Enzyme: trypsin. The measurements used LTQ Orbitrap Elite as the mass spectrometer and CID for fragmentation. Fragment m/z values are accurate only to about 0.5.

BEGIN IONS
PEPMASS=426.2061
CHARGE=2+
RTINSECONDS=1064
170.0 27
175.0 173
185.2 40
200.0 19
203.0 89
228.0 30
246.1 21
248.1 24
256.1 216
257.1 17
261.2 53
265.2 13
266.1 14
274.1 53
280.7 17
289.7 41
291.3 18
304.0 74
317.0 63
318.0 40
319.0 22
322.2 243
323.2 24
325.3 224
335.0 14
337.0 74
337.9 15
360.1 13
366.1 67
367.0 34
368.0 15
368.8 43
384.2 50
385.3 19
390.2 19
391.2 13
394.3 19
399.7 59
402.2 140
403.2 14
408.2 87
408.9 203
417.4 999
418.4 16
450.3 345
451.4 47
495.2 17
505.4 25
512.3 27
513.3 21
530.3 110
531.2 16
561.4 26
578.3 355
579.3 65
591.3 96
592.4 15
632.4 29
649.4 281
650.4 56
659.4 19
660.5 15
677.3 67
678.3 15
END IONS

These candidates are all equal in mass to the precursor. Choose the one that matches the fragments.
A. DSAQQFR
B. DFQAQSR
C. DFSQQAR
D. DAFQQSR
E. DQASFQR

A, peptide DSAQQFR.

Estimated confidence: almost certain
Labelled peaks: a2 or y1 175.0, b2-H2O 185.2, b2 203.0, a3 246.1, b3-H2O 256.1, b3 274.1, y4(2+) 289.7, y2 322.2, y5(2+) 325.3, y6(2+) 368.8, b4-H2O 384.2, b4 402.2, b4 isotope 403.2, p-H2O(2+) 417.4, y3 450.3, y3 isotope 451.4, b5-H2O 512.3, b5 530.3, b5 isotope 531.2, y4-NH3 561.4, y4 578.3, y4 isotope 579.3, y5-NH3 632.4, y5 649.4, y5 isotope 650.4, b6 677.3, b6 isotope 678.3